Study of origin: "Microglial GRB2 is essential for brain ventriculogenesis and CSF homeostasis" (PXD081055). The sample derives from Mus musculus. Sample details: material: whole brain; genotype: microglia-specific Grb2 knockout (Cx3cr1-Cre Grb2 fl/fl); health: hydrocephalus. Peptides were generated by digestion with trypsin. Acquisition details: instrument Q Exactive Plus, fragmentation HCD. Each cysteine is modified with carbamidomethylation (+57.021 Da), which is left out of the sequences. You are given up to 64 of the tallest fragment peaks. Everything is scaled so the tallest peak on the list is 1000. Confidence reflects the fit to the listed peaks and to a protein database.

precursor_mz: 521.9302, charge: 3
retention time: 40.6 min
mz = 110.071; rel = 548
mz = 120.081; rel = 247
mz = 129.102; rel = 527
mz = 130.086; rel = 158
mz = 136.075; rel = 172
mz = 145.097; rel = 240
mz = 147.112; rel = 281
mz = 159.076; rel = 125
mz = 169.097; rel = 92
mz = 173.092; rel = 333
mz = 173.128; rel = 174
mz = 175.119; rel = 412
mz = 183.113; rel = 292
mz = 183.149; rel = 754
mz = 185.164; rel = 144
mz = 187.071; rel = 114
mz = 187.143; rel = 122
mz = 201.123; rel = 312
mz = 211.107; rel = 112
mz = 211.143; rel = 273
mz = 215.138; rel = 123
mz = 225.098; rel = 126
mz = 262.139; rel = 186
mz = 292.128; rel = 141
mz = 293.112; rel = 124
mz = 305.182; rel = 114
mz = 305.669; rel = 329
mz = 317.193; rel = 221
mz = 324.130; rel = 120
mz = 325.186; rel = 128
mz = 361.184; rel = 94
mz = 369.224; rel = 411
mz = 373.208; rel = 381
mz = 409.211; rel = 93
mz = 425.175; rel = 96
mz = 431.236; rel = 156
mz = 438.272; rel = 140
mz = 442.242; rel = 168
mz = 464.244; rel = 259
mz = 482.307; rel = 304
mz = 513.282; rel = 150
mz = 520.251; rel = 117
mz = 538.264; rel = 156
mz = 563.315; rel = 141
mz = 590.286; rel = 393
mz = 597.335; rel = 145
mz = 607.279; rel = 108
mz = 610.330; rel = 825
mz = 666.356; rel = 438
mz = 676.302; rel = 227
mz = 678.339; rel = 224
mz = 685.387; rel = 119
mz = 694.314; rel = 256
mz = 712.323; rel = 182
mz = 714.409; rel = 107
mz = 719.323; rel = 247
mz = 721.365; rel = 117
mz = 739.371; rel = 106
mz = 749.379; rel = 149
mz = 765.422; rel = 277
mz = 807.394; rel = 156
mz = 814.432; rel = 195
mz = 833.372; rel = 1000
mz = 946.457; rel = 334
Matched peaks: 610.330 [y6], 110.071 [Imm-H], 129.102 [y1-H2O], 305.669 [y6++], 201.123 [y2-NH3], 147.112 [y1], 694.314 [b7-H2O], 712.323 [b7], 442.242 [y4], 130.086 [y1-NH3], 807.394 [b8-H2O], 538.264 [b5], 513.282 [y5], 159.076 [a2], 324.130 [b3], 721.365 [y7-H2O], 520.251 [b5-H2O], 187.071 [b2], 305.182 [y3], 607.279 [b6-H2O], 739.371 [y7], 425.175 [b4], 361.184 [y7-H2O++]
Assignment: ADHTLSSLEPAHSAK
Probability correct: 99%
Next best: -
PTMs: none | Calculated monoisotopic mass: 1562.7689 Da | Mass error: -0.1 ppm | Organism: Mus musculus | Neutral mass: 1562.769 Da | Residues the ladder does not order: A1-D2, S13-A14